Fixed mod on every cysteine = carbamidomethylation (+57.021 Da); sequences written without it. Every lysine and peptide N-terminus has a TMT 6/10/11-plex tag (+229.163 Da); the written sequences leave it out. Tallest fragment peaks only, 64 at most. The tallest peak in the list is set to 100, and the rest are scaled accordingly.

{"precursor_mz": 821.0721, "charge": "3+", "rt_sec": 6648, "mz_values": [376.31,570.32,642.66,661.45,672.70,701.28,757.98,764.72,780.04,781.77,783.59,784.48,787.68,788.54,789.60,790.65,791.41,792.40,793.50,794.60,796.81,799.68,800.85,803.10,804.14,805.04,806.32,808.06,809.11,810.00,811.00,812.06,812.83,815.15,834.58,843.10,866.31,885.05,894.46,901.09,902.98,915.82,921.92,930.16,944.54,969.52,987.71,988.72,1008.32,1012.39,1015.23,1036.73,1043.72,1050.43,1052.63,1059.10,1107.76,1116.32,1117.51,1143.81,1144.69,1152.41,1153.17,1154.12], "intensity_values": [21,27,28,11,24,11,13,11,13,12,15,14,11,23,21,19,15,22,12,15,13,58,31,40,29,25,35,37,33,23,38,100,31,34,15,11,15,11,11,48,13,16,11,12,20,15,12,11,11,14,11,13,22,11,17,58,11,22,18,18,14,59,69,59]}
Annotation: 376.31 is y1 | 661.45 is b4 | 672.70 is b10^2+ | 701.28 is b11^2+ | 757.98 is b12^2+ | 815.15 is prec-H2O^3+ | 834.58 is y5 | 843.10 is b14^2+ | 901.09 is y14^2+ | 944.54 is y15^2+ | 1059.10 is y17^2+
Possible sequences:
#1 DTQSPSTCSEGLLGWSQK + a sodium ion in place of a proton (+21.982 Da) (site open) (90%)
Observed mass: 2460.194 Da

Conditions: The material is from Homo sapiens. Peptides were generated by digestion with trypsin. How were the spectra acquired? On Orbitrap Fusion Lumos, using CID. Fragments were measured at unit resolution, so match them within 0.5 m/z.